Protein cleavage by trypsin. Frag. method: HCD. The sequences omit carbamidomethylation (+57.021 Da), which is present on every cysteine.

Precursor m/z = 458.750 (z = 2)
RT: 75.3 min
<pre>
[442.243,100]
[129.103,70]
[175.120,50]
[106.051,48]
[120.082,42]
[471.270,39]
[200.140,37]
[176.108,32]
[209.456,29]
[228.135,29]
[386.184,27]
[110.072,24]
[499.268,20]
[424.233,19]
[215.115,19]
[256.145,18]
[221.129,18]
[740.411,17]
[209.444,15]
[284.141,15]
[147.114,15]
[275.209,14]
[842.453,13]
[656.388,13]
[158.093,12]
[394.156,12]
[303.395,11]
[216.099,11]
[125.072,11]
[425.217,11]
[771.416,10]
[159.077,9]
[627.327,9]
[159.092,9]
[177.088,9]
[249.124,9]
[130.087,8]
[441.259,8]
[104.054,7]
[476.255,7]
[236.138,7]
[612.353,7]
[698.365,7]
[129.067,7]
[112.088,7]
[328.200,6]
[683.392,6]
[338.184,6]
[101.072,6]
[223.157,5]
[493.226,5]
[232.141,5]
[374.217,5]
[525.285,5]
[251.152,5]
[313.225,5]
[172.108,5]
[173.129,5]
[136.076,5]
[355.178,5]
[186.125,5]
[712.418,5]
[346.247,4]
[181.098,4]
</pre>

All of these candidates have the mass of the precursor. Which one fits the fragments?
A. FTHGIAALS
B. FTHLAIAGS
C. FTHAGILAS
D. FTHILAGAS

FTHILAGAS, choice D. Matching the b and y ions to the spectrum gives 5 for A, 5 for B, 6 for C and 8 for D.

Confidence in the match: 99%
Fragment ions: 106.051 y1, 110.072 imm(H), 120.082 imm(F), 159.077 y2-H2O, 177.088 y2, 216.099 y3-H2O, 221.129 a2, 249.124 b2, 386.184 b3, 471.270 a4, 499.268 b4, 612.353 b5, 683.392 b6, 712.418 a7, 740.411 b7